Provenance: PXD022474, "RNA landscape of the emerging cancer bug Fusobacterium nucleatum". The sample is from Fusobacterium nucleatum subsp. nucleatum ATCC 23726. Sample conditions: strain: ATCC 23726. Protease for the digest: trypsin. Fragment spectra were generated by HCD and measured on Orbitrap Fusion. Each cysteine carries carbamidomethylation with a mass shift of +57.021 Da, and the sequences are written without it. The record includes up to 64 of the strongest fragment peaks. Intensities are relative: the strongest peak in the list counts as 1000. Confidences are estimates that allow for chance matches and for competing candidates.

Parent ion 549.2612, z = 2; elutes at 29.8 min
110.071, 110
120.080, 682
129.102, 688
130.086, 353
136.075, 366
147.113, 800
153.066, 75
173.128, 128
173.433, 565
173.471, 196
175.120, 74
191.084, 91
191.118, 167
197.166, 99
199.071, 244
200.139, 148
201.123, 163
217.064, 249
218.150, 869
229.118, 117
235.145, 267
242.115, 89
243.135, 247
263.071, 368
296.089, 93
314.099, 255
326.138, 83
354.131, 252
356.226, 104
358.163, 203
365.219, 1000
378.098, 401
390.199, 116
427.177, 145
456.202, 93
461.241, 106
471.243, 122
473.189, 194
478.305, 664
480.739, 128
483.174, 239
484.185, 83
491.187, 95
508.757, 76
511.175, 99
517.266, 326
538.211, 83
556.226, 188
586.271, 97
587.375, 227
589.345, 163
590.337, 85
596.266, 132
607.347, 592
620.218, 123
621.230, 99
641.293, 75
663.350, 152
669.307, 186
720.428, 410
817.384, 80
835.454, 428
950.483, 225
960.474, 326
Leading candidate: M(+15.99)DDLEIFAK (confidence 0.99)
Molecular formula: C48H76N10O17S; Mass error: -2.9 ppm; Matched intensity: 66%; Backbone bonds with an ion: 8 of 8; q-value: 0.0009; Observed mass: 1096.508 Da; Residues the ladder does not order: none
Assignments:
147.113: y(1)+
218.150: y(2)+
365.219: y(3)+
478.305: y(4)+
607.347: y(5)+
720.428: y(6)+
835.454: y(7)+
950.483: y(8)+
263.071: b(2)+
378.098: b(3)+
491.187: b(4)+
620.218: b(5)+
129.102: y(1)-H2O+
130.086: y(1)-NH3+
200.139: y(2)-H2O+
201.123: y(2)-NH3+
589.345: y(5)-H2O+
199.071: b(2)-CH4SO+
314.099: b(3)-CH4SO+
556.226: b(5)-CH4SO+
669.307: b(6)-CH4SO+
517.266: precursor-CH4SO++
229.118: DL internal
243.135: LE internal
358.163: DLE internal
461.241: EIFA internal
471.243: DLEI internal
473.189: DDLE internal
120.080: F immonium